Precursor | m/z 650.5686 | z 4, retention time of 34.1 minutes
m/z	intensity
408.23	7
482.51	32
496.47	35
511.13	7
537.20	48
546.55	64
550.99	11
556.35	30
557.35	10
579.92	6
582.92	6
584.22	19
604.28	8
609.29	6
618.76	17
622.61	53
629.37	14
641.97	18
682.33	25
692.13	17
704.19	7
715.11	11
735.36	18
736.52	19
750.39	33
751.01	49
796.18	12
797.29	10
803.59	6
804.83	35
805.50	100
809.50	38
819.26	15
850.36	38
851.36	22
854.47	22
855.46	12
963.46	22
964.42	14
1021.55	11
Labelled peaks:
ion	m/z
y5	604.28
y6 +M	735.36
y7 +D	850.36
y8 +L	963.46
y8(2+)	482.51
y9(2+) +H	550.99
y13(2+)	692.13
y15(2+) +PE	804.83
y15(3+)	537.20
y16(3+) +H	582.92
b4	556.35
b8	854.47
b9(2+) +H	496.47
b11(2+) +PE	609.29
b14(2+) +GPG	715.11
b15(2+) +A	750.39
b16(2+) +H	819.26
b16(3+)	546.55
b17(3+) +L	584.22
b18(3+) +D	622.61
b20(3+) +MN	704.19
y20(3+) or a6	682.33
b4+i	557.35
y7+i	851.36
b8+i	855.46
y8+i	964.42
Best match: [+229.1629]-ASPAPGSGHPEGPGAHLDMNSLDR, almost certain
Modified residues: a TMT 6/10/11-plex tag on the N-terminus
Formula: C106[13C]4H172N33[15N]O37S
Source protein: Mitochondrial import receptor subunit TOM70 (TOMM70, O94826)
Position in protein: 90-113
Protein's organism: Homo sapiens
Observed mass: 2598.245 Da

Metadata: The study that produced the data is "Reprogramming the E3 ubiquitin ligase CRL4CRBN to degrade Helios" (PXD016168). Species of origin: Homo sapiens. Recorded for this sample: run type: fraction series; strain: Jurkat; material: cells; health: T-cell acute lymphoblastic leukemia cell line; time: 4 hours; tmt channels: vehicle (DMSO) x3, ALV1 1 µM, ALV2 1 µM; fraction: 3. Proteolysis: trypsin. The instrument was Orbitrap Fusion Lumos, and the fragmentation method was CID. Expect fragment mass errors of up to 0.5 m/z.